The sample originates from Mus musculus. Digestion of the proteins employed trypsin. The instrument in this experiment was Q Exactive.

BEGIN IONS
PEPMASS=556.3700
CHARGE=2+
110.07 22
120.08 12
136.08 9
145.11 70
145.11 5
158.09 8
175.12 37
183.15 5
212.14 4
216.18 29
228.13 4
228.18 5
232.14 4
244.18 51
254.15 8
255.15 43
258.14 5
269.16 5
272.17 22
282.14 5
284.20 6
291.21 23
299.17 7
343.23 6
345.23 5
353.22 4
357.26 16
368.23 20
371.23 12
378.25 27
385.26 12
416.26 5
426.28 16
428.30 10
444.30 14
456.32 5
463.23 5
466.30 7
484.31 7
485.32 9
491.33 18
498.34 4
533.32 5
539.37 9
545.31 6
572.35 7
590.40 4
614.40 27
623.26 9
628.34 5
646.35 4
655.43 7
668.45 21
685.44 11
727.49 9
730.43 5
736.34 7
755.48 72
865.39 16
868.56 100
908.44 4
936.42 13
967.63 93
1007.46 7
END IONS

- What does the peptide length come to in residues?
  It has 9 residues.

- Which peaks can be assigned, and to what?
  cleaved tag: 145.11
y1-NH3: 158.09
y1: 175.12
a1: 216.18
b1: 244.18
y2-NH3: 255.15
SLG internal: 258.14
y2: 272.17
LGL internal: 284.20
b2: 357.26
y3-NH3: 368.23
ISLG internal: 371.23
y7^2+: 378.25
y3: 385.26
b3-H2O: 426.28
b3: 444.30
y4: 498.34
b4-H2O: 539.37
b5: 614.40
y6: 668.45
b6: 727.49
y7: 755.48
y8: 868.56

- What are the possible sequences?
  [+144.1021]-VISLGLLPR
Match confidence: near certain, 99%

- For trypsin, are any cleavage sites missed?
  Missed sites: 0.

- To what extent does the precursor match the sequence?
  The theoretical value, m/z 556.3696, yields a relative error of +0.7 ppm.

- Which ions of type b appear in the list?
  b1, b2, b3, b5 and b6.